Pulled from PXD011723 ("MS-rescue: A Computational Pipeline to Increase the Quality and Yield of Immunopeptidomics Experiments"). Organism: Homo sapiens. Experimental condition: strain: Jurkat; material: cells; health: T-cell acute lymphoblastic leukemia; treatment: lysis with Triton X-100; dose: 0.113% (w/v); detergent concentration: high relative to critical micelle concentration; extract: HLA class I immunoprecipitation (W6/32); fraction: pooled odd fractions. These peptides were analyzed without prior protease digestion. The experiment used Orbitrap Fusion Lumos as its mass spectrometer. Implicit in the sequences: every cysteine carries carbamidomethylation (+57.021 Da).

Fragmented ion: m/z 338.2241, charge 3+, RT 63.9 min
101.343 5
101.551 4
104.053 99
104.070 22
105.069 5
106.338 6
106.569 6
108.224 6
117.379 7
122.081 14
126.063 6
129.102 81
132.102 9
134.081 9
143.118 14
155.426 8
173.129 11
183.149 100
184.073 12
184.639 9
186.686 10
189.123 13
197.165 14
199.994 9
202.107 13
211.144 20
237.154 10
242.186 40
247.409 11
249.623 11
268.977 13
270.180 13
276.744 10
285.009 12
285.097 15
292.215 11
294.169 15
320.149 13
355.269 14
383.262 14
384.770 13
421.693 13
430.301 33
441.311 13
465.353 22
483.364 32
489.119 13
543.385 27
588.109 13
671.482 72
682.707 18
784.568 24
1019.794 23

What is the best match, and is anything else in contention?
MPIKLKIGL (0.99)

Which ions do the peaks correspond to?
104.053  immonium M
132.102  y1+
189.123  y2+
355.269  internal-IKL
430.301  y4+
441.311  y8++
483.364  internal-IKLK
543.385  y5+
671.482  y6+
784.568  y7+

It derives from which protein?
Protein strawberry notch homolog 1 (SBNO1, A3KN83), residues 246 to 254.

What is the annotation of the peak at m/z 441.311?
The m/z 441.311 peak is y8++, meaning the last 8 residues (PIKLKIGL), charge 2+.

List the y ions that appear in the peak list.
y1, y2, y4, y5, y6, y7 and y8.

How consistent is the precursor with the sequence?
The expected m/z is 338.2244, making the error -1.0 ppm.